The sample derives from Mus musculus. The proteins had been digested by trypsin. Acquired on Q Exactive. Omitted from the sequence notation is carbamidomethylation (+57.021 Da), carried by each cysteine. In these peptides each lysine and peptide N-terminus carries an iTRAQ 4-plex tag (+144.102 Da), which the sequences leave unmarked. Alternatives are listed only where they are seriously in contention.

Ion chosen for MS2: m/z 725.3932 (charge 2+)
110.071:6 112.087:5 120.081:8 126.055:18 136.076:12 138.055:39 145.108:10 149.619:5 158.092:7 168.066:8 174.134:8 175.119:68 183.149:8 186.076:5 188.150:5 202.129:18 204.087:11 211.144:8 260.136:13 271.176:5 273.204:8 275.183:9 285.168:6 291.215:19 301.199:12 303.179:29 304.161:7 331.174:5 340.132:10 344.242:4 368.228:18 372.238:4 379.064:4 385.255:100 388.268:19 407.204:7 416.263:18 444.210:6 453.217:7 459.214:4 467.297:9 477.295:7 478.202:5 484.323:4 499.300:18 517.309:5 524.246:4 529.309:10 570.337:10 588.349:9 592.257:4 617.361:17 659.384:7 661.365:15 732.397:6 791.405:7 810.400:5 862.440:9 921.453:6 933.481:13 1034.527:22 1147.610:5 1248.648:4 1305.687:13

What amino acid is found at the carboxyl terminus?
Arginine (R).

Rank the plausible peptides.
GTITAASGFDPLR, 99%

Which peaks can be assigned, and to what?
385.255: y3
175.119: y1
303.179: b2
1034.527: y10
388.268: a3
499.300: b4-H2O
202.129: b1
368.228: y3-NH3
416.263: b3
933.481: y9
145.108: tag ion
570.337: b5-H2O
588.349: b5
275.183: a2
862.440: y8
120.081: F immonium
183.149: internal PL-CO
174.134: a1
211.144: internal PL
158.092: y1-NH3
659.384: b6
791.405: y7
285.168: b2-H2O
517.309: b4
1147.610: y11
112.087: R-NH3 immonium
271.176: y2-NH3
1248.648: y12

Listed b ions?
b1, b2, b3, b4, b5 and b6.